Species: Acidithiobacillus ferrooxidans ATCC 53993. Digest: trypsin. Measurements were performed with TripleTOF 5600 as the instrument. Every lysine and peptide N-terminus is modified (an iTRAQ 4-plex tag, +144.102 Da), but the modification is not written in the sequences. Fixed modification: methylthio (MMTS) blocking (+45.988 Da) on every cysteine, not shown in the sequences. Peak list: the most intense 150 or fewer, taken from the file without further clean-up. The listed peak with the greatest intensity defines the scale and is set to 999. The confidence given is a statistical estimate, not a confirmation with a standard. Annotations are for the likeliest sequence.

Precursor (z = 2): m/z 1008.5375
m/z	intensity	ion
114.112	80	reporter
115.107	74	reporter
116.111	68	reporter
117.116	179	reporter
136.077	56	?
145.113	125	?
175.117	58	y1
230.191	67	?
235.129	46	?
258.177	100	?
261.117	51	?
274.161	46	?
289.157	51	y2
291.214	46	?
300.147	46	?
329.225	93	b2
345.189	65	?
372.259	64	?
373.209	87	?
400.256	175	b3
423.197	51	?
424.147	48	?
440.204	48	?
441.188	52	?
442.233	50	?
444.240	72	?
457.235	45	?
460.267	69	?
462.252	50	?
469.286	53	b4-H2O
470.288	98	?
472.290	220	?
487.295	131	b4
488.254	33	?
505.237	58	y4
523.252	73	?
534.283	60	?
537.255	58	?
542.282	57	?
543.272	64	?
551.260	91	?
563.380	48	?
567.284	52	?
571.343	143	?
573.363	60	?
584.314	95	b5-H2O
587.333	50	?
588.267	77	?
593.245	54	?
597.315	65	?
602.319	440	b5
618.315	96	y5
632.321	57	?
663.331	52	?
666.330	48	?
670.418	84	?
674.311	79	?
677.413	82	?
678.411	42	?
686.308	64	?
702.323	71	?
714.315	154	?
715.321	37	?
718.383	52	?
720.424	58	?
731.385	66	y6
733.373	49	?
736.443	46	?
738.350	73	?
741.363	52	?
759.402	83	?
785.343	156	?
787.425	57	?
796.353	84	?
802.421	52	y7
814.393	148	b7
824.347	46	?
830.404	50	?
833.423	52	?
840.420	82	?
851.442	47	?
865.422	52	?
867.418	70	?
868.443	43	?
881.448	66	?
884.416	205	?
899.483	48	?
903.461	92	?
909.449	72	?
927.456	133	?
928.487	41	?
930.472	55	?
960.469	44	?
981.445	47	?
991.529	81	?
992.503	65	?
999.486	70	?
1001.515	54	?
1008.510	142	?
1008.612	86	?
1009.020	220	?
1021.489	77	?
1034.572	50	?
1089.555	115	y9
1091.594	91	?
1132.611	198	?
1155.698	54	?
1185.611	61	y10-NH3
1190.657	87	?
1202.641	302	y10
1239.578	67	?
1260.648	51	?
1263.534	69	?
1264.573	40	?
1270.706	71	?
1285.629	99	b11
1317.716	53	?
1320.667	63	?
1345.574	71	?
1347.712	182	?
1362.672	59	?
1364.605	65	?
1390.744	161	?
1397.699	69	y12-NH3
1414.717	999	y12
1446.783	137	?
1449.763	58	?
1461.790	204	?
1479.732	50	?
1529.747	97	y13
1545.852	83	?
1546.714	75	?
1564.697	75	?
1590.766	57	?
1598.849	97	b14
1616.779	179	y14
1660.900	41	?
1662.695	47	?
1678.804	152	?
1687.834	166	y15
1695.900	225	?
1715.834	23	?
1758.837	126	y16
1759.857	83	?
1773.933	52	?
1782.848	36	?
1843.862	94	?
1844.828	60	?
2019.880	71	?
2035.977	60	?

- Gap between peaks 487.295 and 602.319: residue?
  The gap amounts to 115.024; the matching residue is aspartate (D) at residue mass 115.027.

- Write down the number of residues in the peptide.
  Peptide length = 17 residues.

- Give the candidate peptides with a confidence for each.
  IAASDPDLWTAILSENR - good, 90%
Looks chimeric with: VLDVVSQPTTIEFVGLR [z=2] - 670.418 (b5), 1347.712 (y12), 1446.783 (y13), 1545.852 (y14)